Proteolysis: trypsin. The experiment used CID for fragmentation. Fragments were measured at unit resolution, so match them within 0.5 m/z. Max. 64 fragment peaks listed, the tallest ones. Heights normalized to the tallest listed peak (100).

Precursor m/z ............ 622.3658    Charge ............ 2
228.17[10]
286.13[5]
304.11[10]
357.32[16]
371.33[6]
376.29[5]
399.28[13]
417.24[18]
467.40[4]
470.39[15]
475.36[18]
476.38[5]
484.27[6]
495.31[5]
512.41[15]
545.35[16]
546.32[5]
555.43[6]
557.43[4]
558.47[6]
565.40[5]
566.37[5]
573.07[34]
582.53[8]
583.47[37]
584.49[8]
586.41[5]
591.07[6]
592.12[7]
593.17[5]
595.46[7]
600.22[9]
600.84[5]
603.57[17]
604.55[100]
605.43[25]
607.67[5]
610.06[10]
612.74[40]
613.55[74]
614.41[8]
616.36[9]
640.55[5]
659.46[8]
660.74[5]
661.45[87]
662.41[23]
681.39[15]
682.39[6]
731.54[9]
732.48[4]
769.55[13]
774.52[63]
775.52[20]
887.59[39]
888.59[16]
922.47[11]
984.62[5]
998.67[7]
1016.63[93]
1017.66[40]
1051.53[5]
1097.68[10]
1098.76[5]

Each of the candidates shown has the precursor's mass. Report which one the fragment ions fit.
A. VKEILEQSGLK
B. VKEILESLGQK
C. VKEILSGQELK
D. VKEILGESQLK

D fits best. Count the b and y ions that match: 11 for A, 10 for B, 11 for C and 15 for D.

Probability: 0.99
Identified fragments: y4 at 475.36 | y5 at 604.55 | y6 at 661.45 | y7 at 774.52 | y8 at 887.59 | y9 at 1016.63 | y10++ at 573.07 | b2 at 228.17 | b3 at 357.32 | b4 at 470.39 | b5 at 583.47 | b6 at 640.55 | b7 at 769.55 | b9 at 984.62 | b10 at 1097.68 | y3-NH3 at 371.33 | y5-H2O at 586.41 | y9-H2O at 998.67 | b5-H2O at 565.40 | b5-NH3 at 566.37 | a5 at 555.43 | precursor-H2O++ at 613.55 | y4 13C at 476.38 | b5 13C at 584.49 | y5 13C at 605.43 | y6 13C at 662.41 | y7 13C at 775.52 | y8 13C at 888.59 | y9 13C at 1017.66 | b10 13C at 1098.76